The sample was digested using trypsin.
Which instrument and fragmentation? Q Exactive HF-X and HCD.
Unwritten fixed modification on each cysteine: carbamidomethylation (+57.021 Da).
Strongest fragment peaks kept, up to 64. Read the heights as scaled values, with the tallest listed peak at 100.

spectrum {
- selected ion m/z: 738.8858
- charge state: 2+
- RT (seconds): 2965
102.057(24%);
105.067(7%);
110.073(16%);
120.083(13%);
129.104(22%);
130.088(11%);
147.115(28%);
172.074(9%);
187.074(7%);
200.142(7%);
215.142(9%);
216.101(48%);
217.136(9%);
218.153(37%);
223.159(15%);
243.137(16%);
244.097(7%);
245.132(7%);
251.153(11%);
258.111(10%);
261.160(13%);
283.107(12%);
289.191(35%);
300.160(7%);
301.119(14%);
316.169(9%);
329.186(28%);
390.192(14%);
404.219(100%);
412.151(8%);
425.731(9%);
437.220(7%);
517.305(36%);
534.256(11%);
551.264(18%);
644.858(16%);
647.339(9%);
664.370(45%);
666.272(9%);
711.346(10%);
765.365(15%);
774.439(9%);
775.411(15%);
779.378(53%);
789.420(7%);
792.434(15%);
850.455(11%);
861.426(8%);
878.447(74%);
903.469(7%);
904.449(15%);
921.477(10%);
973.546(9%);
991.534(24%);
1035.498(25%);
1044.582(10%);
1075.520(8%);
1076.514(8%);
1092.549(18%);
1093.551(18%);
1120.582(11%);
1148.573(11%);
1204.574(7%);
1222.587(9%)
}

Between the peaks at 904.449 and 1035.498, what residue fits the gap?
Peak-to-peak difference 131.049; matches methionine (M), residue mass 131.040.

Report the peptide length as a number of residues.
Residue count: 14.

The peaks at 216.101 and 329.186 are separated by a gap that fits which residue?
Gap: 113.085 | Match: leucine or isoleucine (L/I) | Residue mass: 113.084

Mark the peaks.
147.115 y1 +K, 534.256 y5, 647.339 y6 +I, 789.420 y8 +AA, 904.449 y9 +D, 1035.498 y10 +M, 1148.573 y11 +L, 216.101 b2 +SQ, 329.186 b3 +L, 129.104 y1-H2O, 130.088 y1-NH3

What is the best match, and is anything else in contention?
SQLLMDAAIADNSK 99%

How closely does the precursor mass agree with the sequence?
The mass error is +19.0 ppm, as the calculated m/z is 738.8718.

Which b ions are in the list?
b2 and b3.